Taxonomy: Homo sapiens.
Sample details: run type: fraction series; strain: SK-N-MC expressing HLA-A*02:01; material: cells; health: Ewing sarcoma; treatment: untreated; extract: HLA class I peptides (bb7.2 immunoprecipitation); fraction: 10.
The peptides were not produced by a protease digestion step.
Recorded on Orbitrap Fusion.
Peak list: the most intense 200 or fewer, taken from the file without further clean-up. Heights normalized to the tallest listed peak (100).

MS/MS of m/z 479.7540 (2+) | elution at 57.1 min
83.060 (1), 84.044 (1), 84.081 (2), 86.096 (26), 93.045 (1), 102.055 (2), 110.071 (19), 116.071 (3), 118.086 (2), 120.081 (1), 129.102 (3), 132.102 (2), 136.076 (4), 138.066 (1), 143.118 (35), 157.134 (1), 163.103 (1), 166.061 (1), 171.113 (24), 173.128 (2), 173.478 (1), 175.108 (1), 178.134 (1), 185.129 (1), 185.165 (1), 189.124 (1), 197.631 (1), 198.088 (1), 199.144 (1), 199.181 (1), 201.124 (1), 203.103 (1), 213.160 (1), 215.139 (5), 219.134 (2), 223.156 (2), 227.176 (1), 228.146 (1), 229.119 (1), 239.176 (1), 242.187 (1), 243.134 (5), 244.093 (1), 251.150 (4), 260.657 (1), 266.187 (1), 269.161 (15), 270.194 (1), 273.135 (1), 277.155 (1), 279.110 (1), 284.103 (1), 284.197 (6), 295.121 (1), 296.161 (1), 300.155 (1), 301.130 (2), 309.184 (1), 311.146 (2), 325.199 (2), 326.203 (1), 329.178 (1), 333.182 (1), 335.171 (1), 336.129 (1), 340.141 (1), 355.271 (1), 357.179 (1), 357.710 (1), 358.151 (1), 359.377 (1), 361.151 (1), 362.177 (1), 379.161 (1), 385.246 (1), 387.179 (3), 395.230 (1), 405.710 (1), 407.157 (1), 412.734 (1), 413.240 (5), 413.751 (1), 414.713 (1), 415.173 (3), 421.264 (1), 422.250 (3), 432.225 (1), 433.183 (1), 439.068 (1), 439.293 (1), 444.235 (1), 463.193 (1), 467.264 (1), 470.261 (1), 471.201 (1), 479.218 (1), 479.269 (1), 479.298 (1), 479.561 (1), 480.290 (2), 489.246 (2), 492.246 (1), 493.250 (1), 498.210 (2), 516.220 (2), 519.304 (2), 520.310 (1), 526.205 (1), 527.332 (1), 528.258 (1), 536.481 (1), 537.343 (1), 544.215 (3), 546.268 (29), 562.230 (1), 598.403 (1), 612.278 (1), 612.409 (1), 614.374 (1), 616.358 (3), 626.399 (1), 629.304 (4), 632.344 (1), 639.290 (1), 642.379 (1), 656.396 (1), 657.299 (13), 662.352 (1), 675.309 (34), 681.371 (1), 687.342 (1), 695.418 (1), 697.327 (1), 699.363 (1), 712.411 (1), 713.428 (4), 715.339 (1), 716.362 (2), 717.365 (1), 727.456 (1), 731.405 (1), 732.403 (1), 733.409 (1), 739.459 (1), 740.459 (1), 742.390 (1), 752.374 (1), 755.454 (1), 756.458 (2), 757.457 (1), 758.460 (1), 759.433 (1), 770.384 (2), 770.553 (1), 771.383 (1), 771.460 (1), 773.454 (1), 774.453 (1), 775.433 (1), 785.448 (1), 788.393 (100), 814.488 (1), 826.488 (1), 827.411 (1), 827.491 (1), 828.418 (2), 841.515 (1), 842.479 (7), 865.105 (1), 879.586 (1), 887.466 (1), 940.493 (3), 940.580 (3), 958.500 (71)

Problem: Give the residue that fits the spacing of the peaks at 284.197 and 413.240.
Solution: They sit 129.043 apart, and that matches glutamate (E) (residue mass 129.043).

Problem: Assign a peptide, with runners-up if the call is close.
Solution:
1. AVLEGGYHL | 99%

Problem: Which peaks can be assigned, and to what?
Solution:
132.102	y1
269.161	y2
432.225	y3
489.246	y4
546.268	y5
675.309	y6
788.393	y7
887.466	y8
444.235	y8^2+
171.113	b2
284.197	b3
413.240	b4
470.261	b5
827.411	b8
251.150	y2-H2O
657.299	y6-H2O
770.384	y7-H2O
266.187	b3-H2O
395.230	b4-H2O
143.118	a2
385.246	a4
958.500	precursor
185.165	int(VL-CO)
213.160	int(VL)
215.139	int(LE-CO)
243.134	int(LE)
244.093	int(EGG)
273.135	int(YH-CO)
300.155	int(LEG)
301.130	int(YH)
357.179	int(LEGG)
358.151	int(GYH)
407.157	int(EGGY)
415.173	int(GGYH)
84.044	E-H2O immonium
86.096	L/I immonium
102.055	E immonium
110.071	H immonium
136.076	Y immonium
771.383	y7-H2O iso1

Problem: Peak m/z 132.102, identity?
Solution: m/z 132.102 corresponds to y1, i.e. the last residue (L), charge 1+.

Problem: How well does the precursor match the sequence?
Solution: Referenced to the computed m/z of 479.7533, the error is +1.5 ppm.

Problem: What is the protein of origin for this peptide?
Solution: Polyamine deacetylase HDAC10 (HDAC10, Q969S8), residues 299 to 307.

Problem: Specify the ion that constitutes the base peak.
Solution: The identity of the m/z 788.393 peak is y7: the last 7 residues (LEGGYHL), charge 1+.